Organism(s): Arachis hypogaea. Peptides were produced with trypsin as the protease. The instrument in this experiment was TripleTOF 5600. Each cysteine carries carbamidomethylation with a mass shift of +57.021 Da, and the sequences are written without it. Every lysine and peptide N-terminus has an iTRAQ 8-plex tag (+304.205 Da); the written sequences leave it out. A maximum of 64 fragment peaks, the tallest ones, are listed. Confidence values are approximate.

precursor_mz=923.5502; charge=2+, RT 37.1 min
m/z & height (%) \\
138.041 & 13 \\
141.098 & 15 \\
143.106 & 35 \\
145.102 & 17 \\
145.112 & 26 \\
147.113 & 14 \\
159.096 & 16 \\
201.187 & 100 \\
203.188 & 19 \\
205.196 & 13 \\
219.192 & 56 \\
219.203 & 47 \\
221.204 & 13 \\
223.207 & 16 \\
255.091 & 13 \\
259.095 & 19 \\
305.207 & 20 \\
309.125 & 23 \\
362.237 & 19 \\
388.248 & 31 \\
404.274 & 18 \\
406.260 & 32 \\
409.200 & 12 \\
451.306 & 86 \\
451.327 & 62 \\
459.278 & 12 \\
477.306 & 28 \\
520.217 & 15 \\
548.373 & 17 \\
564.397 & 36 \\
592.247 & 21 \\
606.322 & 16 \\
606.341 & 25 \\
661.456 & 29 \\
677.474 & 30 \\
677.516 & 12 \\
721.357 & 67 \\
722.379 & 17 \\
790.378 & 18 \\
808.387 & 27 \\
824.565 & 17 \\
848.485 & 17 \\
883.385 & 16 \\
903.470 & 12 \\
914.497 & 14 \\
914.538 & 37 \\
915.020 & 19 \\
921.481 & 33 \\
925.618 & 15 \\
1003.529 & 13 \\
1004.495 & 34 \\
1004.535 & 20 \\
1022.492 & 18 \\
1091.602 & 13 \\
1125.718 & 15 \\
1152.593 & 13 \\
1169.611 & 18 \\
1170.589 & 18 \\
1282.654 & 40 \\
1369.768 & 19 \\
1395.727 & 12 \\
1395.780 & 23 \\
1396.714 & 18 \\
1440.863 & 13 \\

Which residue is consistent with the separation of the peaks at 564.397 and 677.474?
The observed gap, 113.077, agrees with the residue mass of leucine or isoleucine (L/I), 113.084.

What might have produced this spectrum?
TAEDSLTFLLK (0.99)

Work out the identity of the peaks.
451.327  y1
564.397  y2
677.474  y3
824.565  y4
925.618  y5
1125.718  y7
1369.768  y9
406.260  b1
477.306  b2
606.341  b3
721.357  b4
808.387  b5
921.481  b6
1169.611  b8
1395.780  b10
459.278  b2-H2O
790.378  b5-H2O
903.470  b6-H2O
1004.535  b7-H2O
914.538  p-H2O 2+
915.020  p-NH3 2+

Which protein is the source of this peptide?
Carboxypeptidase (Ahy_A01g001402, A0A445EN51), residues 154 to 164 (shared; other genes: 1).

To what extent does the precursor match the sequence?
m/z (calc) = 923.5427; error = +8.1 ppm.

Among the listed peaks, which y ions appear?
y1, y2, y3, y4, y5, y7 and y9.